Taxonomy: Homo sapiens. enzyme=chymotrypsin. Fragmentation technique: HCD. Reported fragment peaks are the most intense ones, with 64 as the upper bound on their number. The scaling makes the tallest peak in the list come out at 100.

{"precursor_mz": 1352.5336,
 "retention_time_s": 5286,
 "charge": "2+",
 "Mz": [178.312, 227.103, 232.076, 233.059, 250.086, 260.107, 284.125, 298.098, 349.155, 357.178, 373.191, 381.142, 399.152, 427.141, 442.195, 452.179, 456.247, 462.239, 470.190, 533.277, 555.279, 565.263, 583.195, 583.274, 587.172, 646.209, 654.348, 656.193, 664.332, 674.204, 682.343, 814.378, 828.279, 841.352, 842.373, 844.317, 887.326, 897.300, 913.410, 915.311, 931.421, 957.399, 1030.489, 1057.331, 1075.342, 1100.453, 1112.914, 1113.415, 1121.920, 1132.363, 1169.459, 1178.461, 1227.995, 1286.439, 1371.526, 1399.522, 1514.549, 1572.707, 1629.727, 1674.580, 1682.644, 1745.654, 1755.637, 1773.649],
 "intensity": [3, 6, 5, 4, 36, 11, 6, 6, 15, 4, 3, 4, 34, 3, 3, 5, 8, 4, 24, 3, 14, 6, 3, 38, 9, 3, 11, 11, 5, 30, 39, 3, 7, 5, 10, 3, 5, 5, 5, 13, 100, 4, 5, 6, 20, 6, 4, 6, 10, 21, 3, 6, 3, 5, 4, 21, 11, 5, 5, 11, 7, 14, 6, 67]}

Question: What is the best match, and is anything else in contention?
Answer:
1. HC(+57.02)EC(+57.02)SPGSC(+57.02)GPGLDC(+57.02)VPEGDALVC(+57.02)A (high, 99%)

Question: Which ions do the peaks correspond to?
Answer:
  227.103 PE internal
  232.076 y2-18
  250.086 y2
  260.107 C(+57.02)V internal
  284.125 PEG internal
  298.098 b2
  349.155 y3
  357.178 GDAL internal
  373.191 LVC(+57.02) internal
  399.152 PEGD internal
  427.141 b3
  462.239 y4
  470.190 PEGDA internal
  533.277 y5
  583.274 PEGDAL internal
  587.172 b4
  646.209 a5
  656.193 b5-18
  674.204 b5
  828.279 b7
  887.326 b16^2
  897.300 b8-18
  913.410 y9-18
  915.311 b8
  931.421 y9
  1030.489 y10
  1057.331 b9-18
  1075.342 b9
  1112.914 b21-18^2
  1113.415 b21-18^2+i
  1121.920 b21^2
  1132.363 b10
  1169.459 b22-18^2
  1178.461 b22^2
  1227.995 b23^2
  1286.439 b12
  1371.526 a13
  1399.522 b13
  1514.549 b14
  1572.707 y15
  1629.727 y16
  1674.580 b15
  1745.654 a16
  1755.637 b16-18
  1773.649 b16